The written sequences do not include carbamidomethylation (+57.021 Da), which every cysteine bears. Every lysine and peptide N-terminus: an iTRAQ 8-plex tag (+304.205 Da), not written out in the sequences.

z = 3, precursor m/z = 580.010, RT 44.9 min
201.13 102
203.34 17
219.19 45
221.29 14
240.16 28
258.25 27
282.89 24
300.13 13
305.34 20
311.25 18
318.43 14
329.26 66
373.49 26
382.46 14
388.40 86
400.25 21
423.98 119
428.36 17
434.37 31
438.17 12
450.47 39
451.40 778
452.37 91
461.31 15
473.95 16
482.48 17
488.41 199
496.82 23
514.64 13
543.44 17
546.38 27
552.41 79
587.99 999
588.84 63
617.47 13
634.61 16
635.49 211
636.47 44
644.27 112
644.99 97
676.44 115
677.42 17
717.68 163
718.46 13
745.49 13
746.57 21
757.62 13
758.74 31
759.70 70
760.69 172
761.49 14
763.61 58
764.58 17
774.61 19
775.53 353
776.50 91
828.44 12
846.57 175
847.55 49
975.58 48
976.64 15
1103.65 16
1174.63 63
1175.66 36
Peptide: EELVAEQAIK, probability 0.80; or EELVAEQALK, probability 0.20
Mass alone cannot separate the I and L versions.
Precursor neutral mass: 1737.008 Da
Marked peaks for the leading candidate:
  451.40 y1
  282.89 y2++
  635.49 y3
  763.61 y4
  676.44 b3
  775.53 b4
  388.40 b4++
  846.57 b5
  423.98 b5++
  975.58 b6
  488.41 b6++
  1103.65 b7
  552.41 b7++
  1174.63 b8
  587.99 b8++
  746.57 y4-NH3
  644.27 b9++ or y9-H2O++
  452.37 y1 isotope
  636.47 y3 isotope
  677.42 b3 isotope
  764.58 y4 isotope
  776.50 b4 isotope
  847.55 b5 isotope
  976.64 b6 isotope

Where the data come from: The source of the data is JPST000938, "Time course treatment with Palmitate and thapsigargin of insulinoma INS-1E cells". In terms of species, the sample is from Rattus rattus. The sample: material: INS-1E insulinoma cells; strain: INS-1E. Enzymatic digestion was performed using trypsin. Measured on LTQ Orbitrap Velos (CID). Expect fragment mass errors of up to 0.5 m/z.